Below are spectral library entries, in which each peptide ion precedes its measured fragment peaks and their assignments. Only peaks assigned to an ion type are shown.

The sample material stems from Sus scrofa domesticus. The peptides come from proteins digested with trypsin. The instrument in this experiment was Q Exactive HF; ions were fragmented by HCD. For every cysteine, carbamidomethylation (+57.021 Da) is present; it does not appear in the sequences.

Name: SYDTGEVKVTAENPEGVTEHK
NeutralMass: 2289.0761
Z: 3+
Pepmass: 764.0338
ms2:
  187.072: 6  # GE internal
  199.108: 6  # PE-CO internal
  217.082: 9  # DT internal
  223.108: 100  # a2
  227.102: 6  # PE internal
  251.103: 18  # b2
  266.161: 6  # y2-H2O
  279.098: 6  # YD internal
  284.172: 17  # y2
  366.130: 14  # b3
  403.145: 7  # DTGE internal
  448.727: 29  # y8^2
  514.260: 16  # y4
  670.355: 33  # y6
  781.397: 7  # y7-H2O
  799.401: 18  # y7
  896.447: 46  # y8
  979.472: 6  # b9
  1010.487: 11  # y9
  1020.489: 6  # y19^2
  1210.557: 13  # y11
  1311.615: 16  # y12
  1394.657: 8  # b13
  1410.675: 5  # y13
Confidence in the match: 0.99